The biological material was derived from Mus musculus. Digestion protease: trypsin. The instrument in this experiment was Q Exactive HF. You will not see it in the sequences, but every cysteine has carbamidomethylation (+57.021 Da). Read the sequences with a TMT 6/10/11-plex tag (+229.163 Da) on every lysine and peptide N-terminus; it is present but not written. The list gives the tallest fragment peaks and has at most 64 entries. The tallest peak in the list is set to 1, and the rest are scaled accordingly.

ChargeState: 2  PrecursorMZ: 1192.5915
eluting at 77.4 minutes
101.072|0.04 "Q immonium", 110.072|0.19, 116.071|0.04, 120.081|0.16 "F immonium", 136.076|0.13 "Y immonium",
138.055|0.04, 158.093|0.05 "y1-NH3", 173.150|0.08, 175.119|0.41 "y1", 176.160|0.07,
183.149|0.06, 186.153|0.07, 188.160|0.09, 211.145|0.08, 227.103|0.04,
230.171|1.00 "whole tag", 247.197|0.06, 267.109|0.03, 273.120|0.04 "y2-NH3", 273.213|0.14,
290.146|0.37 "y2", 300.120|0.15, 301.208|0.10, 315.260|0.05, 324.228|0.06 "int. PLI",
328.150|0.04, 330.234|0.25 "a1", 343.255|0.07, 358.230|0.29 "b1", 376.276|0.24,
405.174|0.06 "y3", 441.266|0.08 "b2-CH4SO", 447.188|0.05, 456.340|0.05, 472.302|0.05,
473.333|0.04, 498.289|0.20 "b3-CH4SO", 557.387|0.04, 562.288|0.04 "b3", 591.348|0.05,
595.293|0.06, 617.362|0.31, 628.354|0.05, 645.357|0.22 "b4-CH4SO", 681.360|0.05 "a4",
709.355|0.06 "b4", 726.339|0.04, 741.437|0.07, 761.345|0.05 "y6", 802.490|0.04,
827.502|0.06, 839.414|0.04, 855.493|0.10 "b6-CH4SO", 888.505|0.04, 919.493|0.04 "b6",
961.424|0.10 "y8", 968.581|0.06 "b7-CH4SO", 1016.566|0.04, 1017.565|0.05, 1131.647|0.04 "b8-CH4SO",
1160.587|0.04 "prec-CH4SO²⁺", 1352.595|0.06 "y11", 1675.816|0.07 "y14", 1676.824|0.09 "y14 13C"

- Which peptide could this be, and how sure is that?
  1. QM[+15.9949]GFPLIYVEAEQVEDDR: firm, 99%

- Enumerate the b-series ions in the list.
  b1, b3, b4 and b6.